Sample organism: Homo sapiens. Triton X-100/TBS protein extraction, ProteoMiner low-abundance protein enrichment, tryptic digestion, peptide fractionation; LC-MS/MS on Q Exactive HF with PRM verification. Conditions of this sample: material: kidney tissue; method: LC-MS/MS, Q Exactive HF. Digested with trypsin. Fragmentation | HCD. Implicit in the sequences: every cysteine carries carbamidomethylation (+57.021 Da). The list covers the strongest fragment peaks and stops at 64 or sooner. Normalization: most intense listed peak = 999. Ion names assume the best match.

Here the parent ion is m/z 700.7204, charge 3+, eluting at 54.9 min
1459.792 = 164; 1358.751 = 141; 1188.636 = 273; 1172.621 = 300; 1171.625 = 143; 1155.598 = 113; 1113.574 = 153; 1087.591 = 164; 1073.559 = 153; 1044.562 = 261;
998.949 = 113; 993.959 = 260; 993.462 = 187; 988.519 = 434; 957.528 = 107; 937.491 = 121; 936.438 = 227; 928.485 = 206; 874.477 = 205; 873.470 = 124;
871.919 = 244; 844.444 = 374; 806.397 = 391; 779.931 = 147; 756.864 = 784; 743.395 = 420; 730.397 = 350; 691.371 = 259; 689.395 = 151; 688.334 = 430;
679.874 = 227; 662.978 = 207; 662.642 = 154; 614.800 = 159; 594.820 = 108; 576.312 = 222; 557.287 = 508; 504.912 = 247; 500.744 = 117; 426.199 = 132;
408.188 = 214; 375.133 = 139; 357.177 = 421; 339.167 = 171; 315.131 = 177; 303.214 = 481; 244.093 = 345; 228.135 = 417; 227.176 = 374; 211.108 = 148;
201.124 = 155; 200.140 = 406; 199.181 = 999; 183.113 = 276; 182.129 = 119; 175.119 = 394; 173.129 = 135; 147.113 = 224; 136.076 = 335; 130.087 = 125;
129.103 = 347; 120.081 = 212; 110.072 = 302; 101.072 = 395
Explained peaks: {"175.12": "y1 +R", "303.21": "y2 +K", "576.31": "y5 +TGD", "689.40": "y6 +I", "874.48": "y8 +GQ", "988.52": "y9 +N", "1087.59": "y10 +V", "1188.64": "y11 +T", "594.82": "y11++", "1358.75": "y13 +GL", "679.87": "y13++", "1459.79": "y14 +T", "730.40": "y14++", "779.93": "y15++ +V", "227.18": "b2 +LI", "928.49": "y18-NH3++", "199.18": "a2", "315.13": "int QDA", "357.18": "int IQD", "101.07": "Imm-Q"}
Matches:
#1 LIQDAVTGLTVNGQITGDKR picked at isotope +1, fairly high, 90%
Chemical formula: C89H155N27O31; Intensity explained: 36%; Bonds covered: 12 of 19; Organism: Homo sapiens; Precursor neutral mass: 2099.139 Da (M+1 peak)